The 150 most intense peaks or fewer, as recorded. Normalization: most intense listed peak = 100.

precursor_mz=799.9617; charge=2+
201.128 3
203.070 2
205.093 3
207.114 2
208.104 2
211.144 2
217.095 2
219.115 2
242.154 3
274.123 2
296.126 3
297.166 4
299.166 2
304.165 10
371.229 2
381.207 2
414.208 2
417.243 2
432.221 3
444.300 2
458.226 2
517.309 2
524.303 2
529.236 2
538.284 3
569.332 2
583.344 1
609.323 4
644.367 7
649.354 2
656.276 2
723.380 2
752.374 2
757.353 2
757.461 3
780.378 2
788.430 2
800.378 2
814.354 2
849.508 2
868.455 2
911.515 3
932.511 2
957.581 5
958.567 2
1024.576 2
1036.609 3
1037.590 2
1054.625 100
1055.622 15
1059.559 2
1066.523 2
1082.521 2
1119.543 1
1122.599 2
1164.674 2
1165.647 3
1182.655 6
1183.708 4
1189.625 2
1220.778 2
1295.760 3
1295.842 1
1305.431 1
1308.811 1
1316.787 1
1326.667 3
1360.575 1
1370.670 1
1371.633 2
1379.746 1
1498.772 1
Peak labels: 444.300 = y4, 644.367 = y6 +AE, 757.461 = y7 +I, 957.581 = y9 +SL, 1054.625 = y10 +P, 1295.760 = y12 +LQ, 205.093 = b2 +FG, 304.165 = b3 +V, 417.243 = b4 +L, 1036.609 = y10-H2O, 1037.590 = y10-NH3, 1164.674 = y11-H2O, 1165.647 = y11-NH3, 1055.622 = y10 M+1
Proposed peptides:
#1 FGVLQPSLIAEGVLR	99%
Modifications: none
Elemental formula: C74H123N19O20
Error: -6.5 ppm
Neutral mass: 1597.909 Da
Stretches of unproven order: F1-G2, S7-L8, A10-E11, G12-R15

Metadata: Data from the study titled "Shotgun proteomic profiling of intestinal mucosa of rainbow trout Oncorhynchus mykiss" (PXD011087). Taxonomy: Oncorhynchus mykiss. Rainbow trout were bath-exposed to Yersinia ruckeri biotype 1 (CSF007-82) or biotype 2 (A7959-11), or mock-exposed to sterile broth, and the posterior intestinal mucosa was sampled to profile proteome changes. Pools of three fish form three biological replicates per group; these runs are the information-dependent acquisition runs at 3 days post exposure. Sample details: material: posterior intestinal mucosa; treatment: Yersinia ruckeri biotype 2 (A7959-11) bath exposure; time: 3 days post exposure; extract: FASP tryptic digest. For digestion, trypsin was used. Instrument for these spectra: TripleTOF 5600.